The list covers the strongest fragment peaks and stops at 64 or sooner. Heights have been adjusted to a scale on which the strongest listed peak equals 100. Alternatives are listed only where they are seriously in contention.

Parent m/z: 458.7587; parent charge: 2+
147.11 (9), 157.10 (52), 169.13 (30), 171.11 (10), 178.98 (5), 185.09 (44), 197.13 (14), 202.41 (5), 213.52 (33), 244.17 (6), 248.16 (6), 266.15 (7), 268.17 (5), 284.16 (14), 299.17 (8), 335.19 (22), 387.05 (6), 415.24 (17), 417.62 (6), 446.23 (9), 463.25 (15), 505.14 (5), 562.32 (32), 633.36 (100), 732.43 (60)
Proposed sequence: SPVAVQSTK (99%)
Mods: none | Elemental formula: C39H69N11O14 | Monoisotopic mass: 915.5025 Da | Mass error: +0.3 ppm | Explained intensity: 87% | Cleavages seen: 8 of 8 | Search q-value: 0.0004 | From protein: Delta(3,5)-Delta(2,4)-dienoyl-CoA isomerase, mitochondrial (ECH1, Q13011) | Organism: Homo sapiens
Marked peaks:
147.11,y1
248.16,y2
335.19,y3
463.25,y4
562.32,y5
633.36,y6
732.43,y7
415.24,y8(2+)
185.09,b2
284.16,b3
446.23,y4-17
266.15,b3-18
157.10,a2
169.13,internal PV-28
171.11,internal VA
197.13,internal PV
268.17,internal PVA
299.17,internal AVQ

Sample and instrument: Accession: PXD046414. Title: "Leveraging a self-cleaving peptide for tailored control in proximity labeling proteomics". The specimen is from Homo sapiens. Recorded for this sample: material: cells; extract: streptavidin pull-down of biotinylated proteins. For digestion, trypsin was used. Analysis was carried out on Q Exactive HF. Fragment peaks have been charge-reduced to 1+ wherever their charge could be determined.